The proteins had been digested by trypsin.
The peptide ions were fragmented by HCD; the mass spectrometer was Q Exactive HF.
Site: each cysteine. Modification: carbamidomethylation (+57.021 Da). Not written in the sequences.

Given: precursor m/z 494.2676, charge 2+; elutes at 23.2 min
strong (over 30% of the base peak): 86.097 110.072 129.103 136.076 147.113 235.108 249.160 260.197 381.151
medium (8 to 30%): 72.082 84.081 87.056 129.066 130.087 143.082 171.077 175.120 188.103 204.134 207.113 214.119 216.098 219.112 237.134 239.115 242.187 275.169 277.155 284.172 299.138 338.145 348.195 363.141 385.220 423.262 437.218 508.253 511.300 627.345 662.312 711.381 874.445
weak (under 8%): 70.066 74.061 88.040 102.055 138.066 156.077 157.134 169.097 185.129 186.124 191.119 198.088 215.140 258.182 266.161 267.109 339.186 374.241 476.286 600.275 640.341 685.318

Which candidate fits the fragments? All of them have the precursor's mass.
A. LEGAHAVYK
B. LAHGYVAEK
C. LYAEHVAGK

C: LYAEHVAGK. The matched b and y ions number 3 for A, 3 for B and 10 for C.

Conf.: 99%
Identified fragments: 136.076 [imm. Y], 86.097 [imm. L/I], 235.108 [internal YA], 147.113 [y1], 249.160 [a2], 110.072 [imm. H], 129.103 [y1-18], 711.381 [y7], 207.113 [internal YA-28], 84.081 [imm. K-17], 338.145 [internal AEH], 130.087 [y1-17], 348.195 [b3], 72.082 [imm. V], 437.218 [internal AEHV], 277.155 [b2], 874.445 [y8], 204.134 [y2], 275.169 [y3], 239.115 [internal EH-28], 511.300 [y5], 129.066 [internal AG], 237.134 [internal HV], 102.055 [imm. E], 267.109 [internal EH], 186.124 [y2-18], 640.341 [y6], 374.241 [y4]